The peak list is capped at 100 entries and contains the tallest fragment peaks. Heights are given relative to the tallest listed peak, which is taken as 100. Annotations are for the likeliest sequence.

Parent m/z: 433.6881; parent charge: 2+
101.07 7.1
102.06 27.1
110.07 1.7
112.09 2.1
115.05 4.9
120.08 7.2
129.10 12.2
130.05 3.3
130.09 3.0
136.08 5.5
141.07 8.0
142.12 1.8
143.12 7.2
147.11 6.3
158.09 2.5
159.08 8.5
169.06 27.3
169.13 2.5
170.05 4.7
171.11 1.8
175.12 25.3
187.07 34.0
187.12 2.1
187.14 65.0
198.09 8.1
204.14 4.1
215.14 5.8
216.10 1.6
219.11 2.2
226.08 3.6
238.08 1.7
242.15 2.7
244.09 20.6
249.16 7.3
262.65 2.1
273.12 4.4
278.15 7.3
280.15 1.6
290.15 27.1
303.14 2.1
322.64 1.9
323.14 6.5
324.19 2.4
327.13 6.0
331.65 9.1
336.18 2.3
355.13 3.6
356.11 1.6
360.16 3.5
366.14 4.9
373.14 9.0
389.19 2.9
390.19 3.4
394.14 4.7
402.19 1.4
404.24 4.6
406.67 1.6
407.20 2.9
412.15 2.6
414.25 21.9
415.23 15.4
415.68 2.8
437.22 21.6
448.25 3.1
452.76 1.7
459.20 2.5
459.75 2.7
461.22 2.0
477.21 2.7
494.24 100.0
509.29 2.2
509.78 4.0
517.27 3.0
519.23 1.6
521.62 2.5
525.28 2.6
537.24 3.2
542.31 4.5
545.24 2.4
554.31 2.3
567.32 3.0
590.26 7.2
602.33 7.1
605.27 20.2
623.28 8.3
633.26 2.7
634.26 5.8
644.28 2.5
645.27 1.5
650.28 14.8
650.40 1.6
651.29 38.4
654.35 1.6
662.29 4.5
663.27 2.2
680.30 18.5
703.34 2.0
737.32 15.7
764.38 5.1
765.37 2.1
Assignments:
- y1, 175.12
- y2, 290.15
- y3, 437.22
- y4, 494.24
- y5, 623.28
- y6, 680.30
- y7, 737.32
- b2, 187.07
- b3, 244.09
- b4, 373.14
- y1-NH3, 158.09
- y2-NH3, 273.12
- y4-NH3, 477.21
- y5-H2O, 605.27
- y5-H2O++, 303.14
- y6-H2O, 662.29
- y6-NH3, 663.27
- y6-H2O++, 331.65
- y7-H2O++, 360.16
- b2-H2O, 169.06
- b3-H2O, 226.08
- b4-H2O, 355.13
- b5-H2O, 412.15
- a1, 102.06
- a2, 159.08
- a3, 216.10
- internal-GG, 115.05
- immonium R-NH3, 112.09
- immonium F, 120.08
ID: EGGEGFDR (0.99)
Modified residues: none
Monoisotopic mass: 865.3566 Da
Precursor error: +5.8 ppm
Bond coverage: 7 of 7
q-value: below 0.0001
Species: Nitratidesulfovibrio vulgaris
Measured neutral mass: 865.362 Da
Order taken from the database: none

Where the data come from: Species listed for the study: Nitratidesulfovibrio vulgaris str. Hildenborough and Methanococcus maripaludis S2. Stationary-phase cells pelleted, washed, sonicated in Tris; 100 µg protein reduced, alkylated and trypsin-digested by protein aggregation capture; peptides analysed by EASY nanoLC1000 with Orbitrap Exploris 480 MS/MS, label-free. The sample: material: whole cells; medium: CCMA medium, anaerobic, 37 °C; time: stationary phase. Digestion protease: trypsin. Instrument: Orbitrap Exploris 480, HCD.